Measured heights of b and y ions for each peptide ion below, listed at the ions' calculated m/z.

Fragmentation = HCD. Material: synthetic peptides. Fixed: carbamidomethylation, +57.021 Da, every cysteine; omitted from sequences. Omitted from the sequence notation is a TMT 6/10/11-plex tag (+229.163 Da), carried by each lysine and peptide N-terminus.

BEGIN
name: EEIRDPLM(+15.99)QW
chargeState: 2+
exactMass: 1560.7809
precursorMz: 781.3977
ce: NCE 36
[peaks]
205.0972(130) "y(1)"
333.1557(130) "y(2)"
359.2128(304) "b(1)"
436.7374(999) "b(5)(2+)"
480.1911(72) "y(3)"
485.2638(72) "b(6)(2+)"
488.2554(695) "b(2)"
541.8058(333) "b(7)(2+)"
601.3395(319) "b(3)"
615.3235(203) "b(8)(2+)"
679.3528(188) "b(9)(2+)"
690.3279(101) "y(5)"
757.4406(159) "b(4)"
872.4675(724) "b(5)"
969.5203(43) "b(6)"
1074.5400(72) "y(8)"
1082.6044(188) "b(7)"
1203.5826(58) "y(9)"
1229.6398(43) "b(8)"
END

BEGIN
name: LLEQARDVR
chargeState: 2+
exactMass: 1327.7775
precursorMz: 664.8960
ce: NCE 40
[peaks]
175.1190(310) "y(1)"
274.1874(999) "y(2)"
343.2543(210) "b(1)"
389.2143(50) "y(3)"
456.3383(110) "b(2)"
470.7925(20) "b(6)(2+)"
528.3060(130) "b(7)(2+)"
577.8402(10) "b(8)(2+)"
585.3809(160) "b(3)"
616.3525(20) "y(5)"
713.4395(120) "b(4)"
744.4111(20) "y(6)"
784.4766(70) "b(5)"
873.4537(20) "y(7)"
940.5778(50) "b(6)"
986.5378(30) "y(8)"
1055.6046(290) "b(7)"
END

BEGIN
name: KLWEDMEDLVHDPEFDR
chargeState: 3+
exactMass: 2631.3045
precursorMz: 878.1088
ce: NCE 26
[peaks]
175.1190(240) "y(1)"
290.1459(20) "y(2)"
294.2177(40) "b(1)(2+)"
350.7597(60) "b(2)(2+)"
437.2143(100) "y(3)"
443.7994(60) "b(3)(2+)"
458.2014(50) "y(7)(2+)"
508.3207(80) "b(4)(2+)"
565.8342(490) "b(5)(2+)"
587.4281(70) "b(1)"
631.3544(60) "b(6)(2+)"
663.3097(999) "y(5)"
695.8757(70) "b(7)(2+)"
700.5121(30) "b(2)"
753.3892(859) "b(8)(2+)"
778.3366(50) "y(6)"
809.9312(150) "b(9)(2+)"
859.4654(50) "b(10)(2+)"
END

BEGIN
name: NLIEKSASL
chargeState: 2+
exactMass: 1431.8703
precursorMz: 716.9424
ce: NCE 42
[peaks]
219.1339(40) "y(2)"
344.2131(999) "b(1)"
457.2972(859) "b(2)"
528.8445(170) "b(5)(2+)"
570.3813(519) "b(3)"
572.3605(210) "b(6)(2+)"
607.8791(130) "b(7)(2+)"
651.3951(80) "b(8)(2+)"
699.4238(420) "b(4)"
734.4610(240) "y(5)"
863.5035(250) "y(6)"
976.5876(150) "y(7)"
1089.6716(60) "y(8)"
END

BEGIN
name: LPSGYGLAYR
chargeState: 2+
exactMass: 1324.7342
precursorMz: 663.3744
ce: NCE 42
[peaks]
175.1190(909) "y(1)"
338.1823(130) "y(2)"
343.2543(999) "b(1)"
409.2194(90) "y(3)"
440.3070(40) "b(2)"
492.2509(10) "y(9)(2+)"
522.3035(30) "y(4)"
527.3391(50) "b(3)"
579.3250(110) "y(5)"
584.3605(220) "b(4)"
742.3882(50) "y(6)"
747.4238(80) "b(5)"
799.4097(110) "y(7)"
804.4453(470) "b(6)"
886.4418(150) "y(8)"
917.5294(120) "b(7)"
983.4945(889) "y(9)"
988.5665(60) "b(8)"
END

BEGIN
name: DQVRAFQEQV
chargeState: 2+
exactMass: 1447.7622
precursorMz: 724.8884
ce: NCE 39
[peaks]
118.0863(126) "y(1)"
246.1448(116) "y(2)"
345.1971(957) "b(1)"
400.2348(84) "b(5)(2+)"
473.2557(999) "b(2)"
473.7690(137) "b(6)(2+)"
537.7983(358) "b(7)(2+)"
572.3242(484) "b(3)"
602.3196(526) "b(8)(2+)"
666.3489(252) "b(9)(2+)"
728.4252(84) "b(4)"
877.4526(137) "y(7)"
946.5308(126) "b(6)"
1104.5796(410) "y(9)"
1203.6320(84) "b(8)"
END

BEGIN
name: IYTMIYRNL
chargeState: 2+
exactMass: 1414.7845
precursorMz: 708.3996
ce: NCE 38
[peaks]
132.1019(20) "y(1)"
246.1448(100) "y(2)"
343.2543(729) "b(1)"
402.2459(90) "y(3)"
506.3176(270) "b(2)"
565.3093(140) "y(4)"
585.8307(480) "b(7)(2+)"
607.3653(549) "b(3)"
642.8522(260) "b(8)(2+)"
678.3933(90) "y(5)"
738.4058(999) "b(4)"
809.4338(140) "y(6)"
851.4898(719) "b(5)"
910.4815(240) "y(7)"
1014.5532(190) "b(6)"
1073.5448(759) "y(8)"
END